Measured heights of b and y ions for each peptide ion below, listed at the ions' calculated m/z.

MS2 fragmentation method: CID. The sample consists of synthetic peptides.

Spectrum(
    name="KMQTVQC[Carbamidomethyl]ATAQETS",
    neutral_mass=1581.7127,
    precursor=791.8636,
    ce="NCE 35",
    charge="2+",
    mz=[739.342,688.818,588.317,995.410,1119.529,1048.491,716.376,947.444,1247.587,867.351,876.407,636.284,464.199,535.236,707.321,1376.630,1094.478,336.140,624.297,1195.526,388.201,489.249,560.268,1323.584,260.143,524.749,474.225,1454.625,1477.677],
    intensity=[100.0,82.6,68.3,62.6,54.6,47.6,44.4,41.6,38.0,26.9,17.4,17.1,13.0,10.8,10.4,10.3,5.8,5.7,5.7,5.7,5.5,5.3,3.1,2.7,2.4,1.7,0.6,0.3,0.1],
    label=["b13++","b12++","b5+","y9+","b10+","b9+","b6+","b8+","b11+","y8+","b7+","y6+","y4+","y5+","y7+","b12+","y10+","y3+","b11++","y11+","b3+","b4+","b10++","y12+","b2+","b9++","b8++","y13+","b13+"]
)

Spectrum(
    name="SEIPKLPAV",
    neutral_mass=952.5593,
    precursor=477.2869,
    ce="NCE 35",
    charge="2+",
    mz=[624.408,330.166,217.082,737.492,369.250,418.747,836.488,427.219,286.176,668.398,189.123,383.229,399.260,433.771,278.160,312.708,527.355,765.451,555.314],
    intensity=[100.0,48.9,35.7,20.0,16.3,12.2,10.6,10.6,10.1,9.7,5.3,3.2,2.7,2.1,1.9,1.6,1.0,0.5,0.2],
    label=["y6+","b3+","b2+","y7+","y7++","b8++","b8+","b4+","y3+","b6+","y2+","b7++","y4+","y8++","b5++","y6++","y5+","b7+","b5+"]
)

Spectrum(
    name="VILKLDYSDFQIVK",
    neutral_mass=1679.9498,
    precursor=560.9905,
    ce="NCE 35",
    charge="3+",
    mz=[734.906,791.448,749.419,213.160,767.929,718.395,634.392,418.729,836.451,466.776,678.364,845.513,524.290,661.853,487.324,614.316,423.260,682.450,932.545,500.261,1047.572,341.729,246.181,359.265,375.213,326.244,317.700,597.824,999.515,454.339,244.166,1322.699,1227.626,567.423,1435.783,284.215,1114.542,1194.641],
    intensity=[100.0,8.0,7.0,6.7,6.4,6.1,5.2,3.8,3.7,3.6,3.5,3.2,3.2,2.3,2.2,2.1,2.0,1.8,1.3,1.2,1.2,1.1,1.1,1.0,1.0,0.8,0.8,0.6,0.5,0.4,0.3,0.3,0.2,0.2,0.1,0.1,0.1,0.1],
    label=["y12++","y13++","y6+","b2+","b13++","b12++","y5+","y7++","y7+","b8++","y11++","b7+","b9++","b11++","y4+","y10++","b7++","b6+","b8+","y8++","b9+","b6++","y2+","y3+","y6++","b3+","y5++","b10++","y8+","b4+","y4++","b11+","y10+","b5+","b12+","b5++","y9+","b10+"]
)

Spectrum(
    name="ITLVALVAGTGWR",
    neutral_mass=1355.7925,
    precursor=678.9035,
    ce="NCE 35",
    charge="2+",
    mz=[576.289,647.326,781.518,418.220,611.413,519.267,746.394,710.481,361.198,939.587,838.540,622.362,930.516,859.478,1182.688,996.609,498.329,427.292,571.838,1029.584,515.296,1142.668,430.243,324.167,328.223,1243.716,215.139],
    intensity=[100.0,90.2,74.0,27.0,25.6,25.6,24.2,23.4,21.2,19.9,19.4,18.1,17.0,16.0,16.0,9.8,9.6,8.5,7.2,4.8,3.8,2.8,2.7,2.5,1.7,0.6,0.4],
    label=["y5+","y6+","b8+","y3+","b6+","y4+","y7+","b7+","y2+","b10+","b9+","y12++","y9+","y8+","b12+","b11+","b5+","b4+","y11++","y10+","y10++","y11+","y8++","y6++","b3+","y12+","b2+"]
)

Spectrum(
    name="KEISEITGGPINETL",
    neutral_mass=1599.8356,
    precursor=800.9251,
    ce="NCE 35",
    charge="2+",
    mz=[700.388,901.463,686.372,1125.615,743.393,858.457,587.304,915.478,371.229,458.243,458.261,1014.547,476.235,1230.621,1343.705,1239.658,1143.589,589.319,620.333,258.145,401.221,1012.531,233.150,1368.701,362.192,563.311,1472.748,801.435],
    intensity=[100.0,61.6,48.1,40.8,32.1,27.9,26.4,25.5,20.7,20.0,20.0,18.5,12.7,8.7,7.4,6.7,6.5,6.4,6.0,6.0,5.7,4.1,3.9,3.8,2.8,2.7,1.5,0.3],
    label=["b6+","y9+","y6+","b11+","y7+","b8+","b5+","b9+","b3+","b9++","b4+","y10+","y4+","y12+","y13+","b12+","y11+","y5+","b12++","b2+","b7++","b10+","y2+","b13+","y3+","b11++","y14+","b7+"]
)

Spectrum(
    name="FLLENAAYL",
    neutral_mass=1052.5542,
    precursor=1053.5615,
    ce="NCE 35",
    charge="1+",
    mz=[922.467,759.404,688.366,793.409,680.325,617.329,906.493,551.282,503.286,437.239,374.244,366.202],
    intensity=[100.0,40.5,15.7,12.0,5.6,4.4,3.6,2.9,2.6,1.4,0.6,0.3],
    label=["b8+","b7+","b6+","y7+","y6+","b5+","y8+","y5+","b4+","y4+","b3+","y3+"]
)

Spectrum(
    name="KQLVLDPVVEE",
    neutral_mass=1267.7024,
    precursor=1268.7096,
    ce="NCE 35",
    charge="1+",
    mz=[697.424,992.614,893.545,572.293,1121.656,582.397,469.313,1140.615,687.320,800.404,1012.556,794.477,899.472,370.245,376.171,475.240],
    intensity=[100.0,17.8,12.7,11.9,11.7,10.5,5.9,4.0,2.4,2.0,1.7,1.6,1.5,1.1,0.3,0.1],
    label=["b6+","b9+","b8+","y5+","b10+","b5+","b4+","y10+","y6+","y7+","y9+","b7+","y8+","b3+","y3+","y4+"]
)

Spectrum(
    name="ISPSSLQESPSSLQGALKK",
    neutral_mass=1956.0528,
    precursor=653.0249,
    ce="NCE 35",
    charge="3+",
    mz=[878.976,686.875,743.417,786.933,201.123,622.846,558.325,644.409,842.425,713.383,514.809,1028.610,385.208,472.240,905.981,516.350,322.708,422.766,379.250,230.168,931.557,1244.684,298.176,1115.642,844.525,388.292,1026.510,459.329,1313.658,275.208],
    intensity=[100.0,4.2,3.3,2.8,2.7,1.9,1.0,0.8,0.4,0.4,0.4,0.3,0.3,0.3,0.2,0.2,0.1,0.1,0.1,0.1,0.1,0.1,0.1,0.1,0.1,0.1,0.1,0.1,0.1,0.1],
    label=["y17++","y13++","y14++","y15++","b2+","y12++","y11++","y6+","b8+","b7+","y10++","y10+","b4+","b5+","b18++","y5+","y6++","y8++","y7++","y4++","y9+","y12+","b3+","y11+","y8+","y3+","b10+","y4+","b13+","y2+"]
)

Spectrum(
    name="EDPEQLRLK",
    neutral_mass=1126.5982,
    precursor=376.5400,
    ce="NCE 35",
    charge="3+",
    mz=[442.272,329.224,393.745,265.195,208.653,260.197,471.172,434.712,245.077,499.785,147.113,491.254,342.130,868.416,416.298,529.382,712.315],
    intensity=[100.0,14.7,10.6,8.4,2.3,1.6,1.5,1.3,0.9,0.8,0.7,0.7,0.4,0.2,0.2,0.2,0.1],
    label=["y7++","y5++","y6++","y4++","y3++","y2+","b4+","b7++","b2+","y8++","y1+","b8++","b3+","b7+","y3+","y4+","b6+"]
)

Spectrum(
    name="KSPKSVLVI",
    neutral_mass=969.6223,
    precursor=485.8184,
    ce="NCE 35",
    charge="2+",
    mz=[420.271,755.503,842.535,740.466,231.170,839.535,627.382,216.134,441.282,370.737,378.255,344.254,313.187,421.771,528.314,658.450,443.323,314.195,530.355,221.145],
    intensity=[100.0,95.2,93.5,73.1,42.9,31.1,29.0,23.0,21.3,10.4,8.6,5.9,5.6,5.2,4.7,4.2,3.9,3.4,2.8,0.5],
    label=["b8++","y7+","y8+","b7+","y2+","b8+","b6+","b2+","b4+","b7++","y7++","y3+","b3+","y8++","b5+","y6+","y4+","b6++","y5+","b4++"]
)